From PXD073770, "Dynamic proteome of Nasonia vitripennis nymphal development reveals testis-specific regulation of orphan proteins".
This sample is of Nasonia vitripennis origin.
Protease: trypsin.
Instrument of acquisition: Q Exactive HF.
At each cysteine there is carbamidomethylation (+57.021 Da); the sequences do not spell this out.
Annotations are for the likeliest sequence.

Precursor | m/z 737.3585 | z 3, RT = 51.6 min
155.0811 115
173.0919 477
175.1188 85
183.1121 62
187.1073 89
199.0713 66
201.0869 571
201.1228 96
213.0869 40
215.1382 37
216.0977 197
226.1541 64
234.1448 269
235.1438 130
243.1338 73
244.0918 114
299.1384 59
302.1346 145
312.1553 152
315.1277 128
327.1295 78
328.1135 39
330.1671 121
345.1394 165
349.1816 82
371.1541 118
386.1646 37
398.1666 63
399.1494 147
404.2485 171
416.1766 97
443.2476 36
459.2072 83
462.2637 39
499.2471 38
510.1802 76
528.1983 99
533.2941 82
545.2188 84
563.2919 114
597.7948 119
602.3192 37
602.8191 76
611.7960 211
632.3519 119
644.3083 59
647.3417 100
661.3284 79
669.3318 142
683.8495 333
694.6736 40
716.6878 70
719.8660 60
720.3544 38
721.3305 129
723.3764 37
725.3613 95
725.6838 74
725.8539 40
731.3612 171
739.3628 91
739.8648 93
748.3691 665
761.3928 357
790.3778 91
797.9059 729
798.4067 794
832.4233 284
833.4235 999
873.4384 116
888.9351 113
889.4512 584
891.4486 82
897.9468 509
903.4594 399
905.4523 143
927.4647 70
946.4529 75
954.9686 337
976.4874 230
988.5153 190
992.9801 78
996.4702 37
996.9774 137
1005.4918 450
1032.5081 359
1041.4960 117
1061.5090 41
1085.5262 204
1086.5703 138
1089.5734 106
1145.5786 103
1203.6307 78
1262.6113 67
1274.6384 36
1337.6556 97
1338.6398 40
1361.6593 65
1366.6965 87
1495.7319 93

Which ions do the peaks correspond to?
234.1448	y2 +SK
404.2485	y4 +GL
533.2941	y5 +E
1203.6307	y11
602.3192	y11^2
1366.6965	y12 +Y
683.8495	y12^2
1495.7319	y13 +E
748.3691	y13^2
797.9059	y14^2 +V
833.4235	y15^2 +A
897.9468	y16^2 +E
954.9686	y17^2 +N
1005.4918	y18^2 +T
201.0869	b2 +AE
302.1346	b3 +T
416.1766	b4 +N
545.2188	b5 +E
739.3628	y13-18^2
739.8648	y13-17^2
888.9351	y16-18^2
946.4529	y17-17^2
996.9774	y18-17^2
398.1666	b4-18
399.1494	b4-17
528.1983	b5-17
173.0919	a2
183.1121	internal LS-18
201.1228	internal LS
215.1382	internal TL
216.0977	internal TN
243.1338	internal LE
244.0918	internal NE
315.1277	internal NEA
327.1295	internal ETN-18
345.1394	internal ETN
798.4067	y14^2 13C

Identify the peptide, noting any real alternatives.
AETNEAVEYNGERTLEGLSK - 0.99
Likely interfering peptide: KPGFENVTPDHVQEFVNPR, 3+, precursor 737.37. Ions: y1 175.1188, b2 226.1541, y5 632.3519, y6 761.3928, y7 889.4512, y8 988.5153, b10 1085.5262, y11 1337.6556